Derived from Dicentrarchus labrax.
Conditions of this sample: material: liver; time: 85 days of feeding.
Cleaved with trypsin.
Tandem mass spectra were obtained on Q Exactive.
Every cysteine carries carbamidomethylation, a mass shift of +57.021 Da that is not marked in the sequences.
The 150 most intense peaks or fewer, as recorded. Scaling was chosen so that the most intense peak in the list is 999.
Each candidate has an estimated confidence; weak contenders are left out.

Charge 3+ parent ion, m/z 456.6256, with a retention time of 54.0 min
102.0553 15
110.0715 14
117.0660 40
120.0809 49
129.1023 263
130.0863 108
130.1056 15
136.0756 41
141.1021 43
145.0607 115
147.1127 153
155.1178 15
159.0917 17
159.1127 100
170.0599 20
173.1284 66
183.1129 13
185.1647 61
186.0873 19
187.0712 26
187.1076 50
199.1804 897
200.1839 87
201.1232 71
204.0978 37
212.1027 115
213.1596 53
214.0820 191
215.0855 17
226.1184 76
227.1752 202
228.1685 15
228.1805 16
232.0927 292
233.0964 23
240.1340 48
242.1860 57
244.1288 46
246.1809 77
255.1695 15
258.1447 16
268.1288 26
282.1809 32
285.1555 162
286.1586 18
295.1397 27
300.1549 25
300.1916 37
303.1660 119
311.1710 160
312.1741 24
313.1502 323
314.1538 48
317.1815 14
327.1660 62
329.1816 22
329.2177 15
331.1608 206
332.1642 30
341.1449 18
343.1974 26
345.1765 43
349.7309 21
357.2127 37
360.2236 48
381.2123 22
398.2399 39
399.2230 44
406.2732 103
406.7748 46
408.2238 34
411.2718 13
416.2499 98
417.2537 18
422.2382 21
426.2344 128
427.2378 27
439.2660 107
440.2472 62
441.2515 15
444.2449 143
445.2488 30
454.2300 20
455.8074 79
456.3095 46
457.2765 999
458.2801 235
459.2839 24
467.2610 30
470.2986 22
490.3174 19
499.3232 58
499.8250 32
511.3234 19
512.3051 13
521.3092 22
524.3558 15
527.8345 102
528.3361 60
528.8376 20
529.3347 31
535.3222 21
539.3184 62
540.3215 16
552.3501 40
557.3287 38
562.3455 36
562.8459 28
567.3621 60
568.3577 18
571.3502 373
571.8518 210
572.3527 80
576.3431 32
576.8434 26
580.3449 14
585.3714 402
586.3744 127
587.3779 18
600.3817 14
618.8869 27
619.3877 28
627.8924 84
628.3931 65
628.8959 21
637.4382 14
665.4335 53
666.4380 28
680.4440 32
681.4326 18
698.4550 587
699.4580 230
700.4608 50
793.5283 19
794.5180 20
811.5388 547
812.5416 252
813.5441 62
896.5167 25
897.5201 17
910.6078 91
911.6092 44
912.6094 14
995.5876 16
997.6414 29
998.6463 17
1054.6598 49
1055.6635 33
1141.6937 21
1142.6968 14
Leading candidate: ILSGSVILKPNVK (confidence 99%)
Mass error: +0.1 ppm
Matched intensity: 69%
Bond coverage: 11 of 12
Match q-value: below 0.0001
Neutral mass: 1366.855 Da
Interpreted peaks: 147.1127 is y1, 246.1809 is y2, 360.2236 is y3, 585.3714 is y5, 698.4550 is y6, 349.7309 is y6^2, 811.5388 is y7, 406.2732 is y7^2, 910.6078 is y8, 997.6414 is y9, 499.3232 is y9^2, 1054.6598 is y10, 527.8345 is y10^2, 1141.6937 is y11, 571.3502 is y11^2, 627.8924 is y12^2, 227.1752 is b2, 557.3287 is b6, 129.1023 is y1-18, 130.0863 is y1-17, 228.1685 is y2-18, 343.1974 is y3-17, 439.2660 is y4-18, 681.4326 is y6-17, 794.5180 is y7-17, 490.3174 is y9-18^2, 562.3455 is y11-18^2, 618.8869 is y12-18^2, 440.2472 is b5-18, 539.3184 is b6-18, 199.1804 is a2, 529.3347 is a6, 117.0660 is internal SG-28, 145.0607 is internal SG, 159.1127 is internal SV-28, 173.1284 is internal LS-28, 183.1129 is internal LS-18, 185.1647 is internal VI-28, 187.1076 is internal SV, 201.1232 is internal LS, 212.1027 is internal PN, 213.1596 is internal VI, 214.0820 is internal SGS-18, 226.1184 is internal GSV-18, 232.0927 is internal SGS, 240.1340 is internal LSG-18, 242.1860 is internal LK, 244.1288 is internal GSV, 258.1447 is internal LSG, 282.1809 is internal SVI-18, 300.1916 is internal SVI, 311.1710 is internal PNV, 331.1608 is internal SGSV, 345.1765 is internal LSGS, 357.2127 is internal GSVI, 130.1056 is y1-18 M+1, 200.1839 is a2 M+1, 215.0855 is internal SGS-18 M+1, 228.1805 is b2 M+1, 233.0964 is internal SGS M+1, 312.1741 is internal PNV M+1, 332.1642 is internal SGSV M+1, 406.7748 is y7^2 M+1, 441.2515 is b5-18 M+1, 499.8250 is y9^2 M+1, 528.3361 is y10^2 M+1, 528.8376 is y10^2 M+2, 540.3215 is b6-18 M+1, 562.8459 is y11-18^2 M+1, 571.8518 is y11^2 M+1, 572.3527 is y11^2 M+2, 586.3744 is y5 M+1, 587.3779 is y5 M+2, 619.3877 is y12-18^2 M+1, 628.3931 is y12^2 M+1, 628.8959 is y12^2 M+2, 699.4580 is y6 M+1, 700.4608 is y6 M+2, 812.5416 is y7 M+1, 813.5441 is y7 M+2, 911.6092 is y8 M+1, 912.6094 is y8 M+2, 998.6463 is y9 M+1, 1055.6635 is y10 M+1, 1142.6968 is y11 M+1